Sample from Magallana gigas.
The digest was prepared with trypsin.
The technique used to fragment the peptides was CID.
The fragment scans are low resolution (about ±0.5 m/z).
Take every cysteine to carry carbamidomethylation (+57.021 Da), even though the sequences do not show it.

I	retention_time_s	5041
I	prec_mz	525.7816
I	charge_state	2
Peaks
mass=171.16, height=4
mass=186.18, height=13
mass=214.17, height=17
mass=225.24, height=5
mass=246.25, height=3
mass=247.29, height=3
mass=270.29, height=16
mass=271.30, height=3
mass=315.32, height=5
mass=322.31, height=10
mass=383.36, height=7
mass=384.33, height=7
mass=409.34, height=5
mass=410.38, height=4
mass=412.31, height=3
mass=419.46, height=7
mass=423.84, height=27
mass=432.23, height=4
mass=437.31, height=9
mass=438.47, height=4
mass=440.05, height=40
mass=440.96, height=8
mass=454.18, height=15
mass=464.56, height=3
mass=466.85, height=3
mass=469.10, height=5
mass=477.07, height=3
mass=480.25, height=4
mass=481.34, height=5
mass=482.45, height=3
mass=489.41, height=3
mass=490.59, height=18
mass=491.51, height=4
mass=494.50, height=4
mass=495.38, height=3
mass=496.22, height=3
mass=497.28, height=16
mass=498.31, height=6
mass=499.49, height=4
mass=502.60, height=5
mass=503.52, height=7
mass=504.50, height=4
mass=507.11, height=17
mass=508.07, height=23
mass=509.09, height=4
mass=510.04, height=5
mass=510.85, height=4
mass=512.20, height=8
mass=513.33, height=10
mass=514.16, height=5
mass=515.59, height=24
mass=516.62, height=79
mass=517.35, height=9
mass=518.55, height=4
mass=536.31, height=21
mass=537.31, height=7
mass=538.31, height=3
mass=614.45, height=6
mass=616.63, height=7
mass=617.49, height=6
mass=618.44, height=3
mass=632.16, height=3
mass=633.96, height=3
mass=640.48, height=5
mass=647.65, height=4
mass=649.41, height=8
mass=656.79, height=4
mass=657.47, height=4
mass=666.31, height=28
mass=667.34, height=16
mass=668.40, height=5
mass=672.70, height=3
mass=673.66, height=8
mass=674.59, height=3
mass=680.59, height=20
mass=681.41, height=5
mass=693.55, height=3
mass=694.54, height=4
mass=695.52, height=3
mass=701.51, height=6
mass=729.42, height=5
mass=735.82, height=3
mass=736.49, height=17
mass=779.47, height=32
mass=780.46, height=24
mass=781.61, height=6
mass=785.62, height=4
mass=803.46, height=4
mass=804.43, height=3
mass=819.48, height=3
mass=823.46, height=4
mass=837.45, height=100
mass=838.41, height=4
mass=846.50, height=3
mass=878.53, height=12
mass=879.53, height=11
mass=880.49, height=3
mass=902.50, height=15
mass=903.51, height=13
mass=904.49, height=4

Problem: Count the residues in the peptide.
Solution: 9 residues.

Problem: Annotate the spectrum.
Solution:
- y(2)+ +FR, 322.31
- y(3)+ +D, 437.31
- y(4)+ +V, 536.31
- y(5)+ +I, 649.41
- y(6)+ +S, 736.49
- y(7)+ +T, 837.45
- b(2)+ +NV, 214.17
- b(6)+, 614.45
- b(7)+ +D, 729.42
- y(7)-H2O+, 819.48
- b(5)-H2O+, 497.28
- a(2)+, 186.18
- precursor-H2O++, 516.62
- y(4)+ isotope, 537.31
- y(7)+ isotope, 838.41

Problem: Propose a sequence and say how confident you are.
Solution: NVTSIVDFR
Confidence in the match: confident

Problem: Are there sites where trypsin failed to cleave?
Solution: Missed cleavages: none.

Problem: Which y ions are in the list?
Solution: y2, y3, y4, y5, y6 and y7.